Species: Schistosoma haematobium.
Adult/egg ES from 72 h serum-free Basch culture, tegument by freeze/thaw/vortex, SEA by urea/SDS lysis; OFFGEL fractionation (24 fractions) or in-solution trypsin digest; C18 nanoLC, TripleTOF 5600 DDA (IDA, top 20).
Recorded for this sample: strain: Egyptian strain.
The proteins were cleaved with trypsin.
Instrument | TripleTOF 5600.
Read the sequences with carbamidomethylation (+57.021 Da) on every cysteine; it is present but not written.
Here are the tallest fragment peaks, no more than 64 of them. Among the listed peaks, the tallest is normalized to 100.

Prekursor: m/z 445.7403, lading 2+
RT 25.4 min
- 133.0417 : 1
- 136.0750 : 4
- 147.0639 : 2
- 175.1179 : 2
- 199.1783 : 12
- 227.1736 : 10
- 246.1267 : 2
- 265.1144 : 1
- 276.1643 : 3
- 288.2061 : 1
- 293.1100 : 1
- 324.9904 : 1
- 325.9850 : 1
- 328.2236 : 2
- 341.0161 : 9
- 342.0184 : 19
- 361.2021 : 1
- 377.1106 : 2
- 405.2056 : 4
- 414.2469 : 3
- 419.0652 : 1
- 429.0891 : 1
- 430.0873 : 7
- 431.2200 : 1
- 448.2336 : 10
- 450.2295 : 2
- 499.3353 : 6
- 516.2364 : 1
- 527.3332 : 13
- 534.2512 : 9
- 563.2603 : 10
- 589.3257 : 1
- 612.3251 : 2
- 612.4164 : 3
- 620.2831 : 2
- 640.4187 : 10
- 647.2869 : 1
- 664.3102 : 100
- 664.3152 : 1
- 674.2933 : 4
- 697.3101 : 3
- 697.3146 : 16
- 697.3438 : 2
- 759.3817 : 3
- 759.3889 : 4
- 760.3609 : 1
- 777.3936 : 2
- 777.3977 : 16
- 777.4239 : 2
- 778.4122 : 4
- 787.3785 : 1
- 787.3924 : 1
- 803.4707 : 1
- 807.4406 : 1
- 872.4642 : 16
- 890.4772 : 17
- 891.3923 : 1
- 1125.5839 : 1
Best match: LLTDCIR - 0.99
PTMs: only the fixed ones | Calculated monoisotopic mass: 889.4691 Da | Matched intensity: 49% | Bonds covered: 6 of 6 | Neutral mass: 889.466 Da | Residues the ladder does not order: none
Identified fragments: y1+ 175.1179, y2+ 288.2061, y3+ 448.2336, y4+ 563.2603, y5+ 664.3102, y6+ 777.3936, b2+ 227.1736, b3+ 328.2236, y5-NH3+ 647.2869, y6-H2O+ 759.3817, y6-NH3+ 760.3609, a2+ 199.1783, precursor+ 890.4772, int. TDC 377.1106, C(cam) immonium 133.0417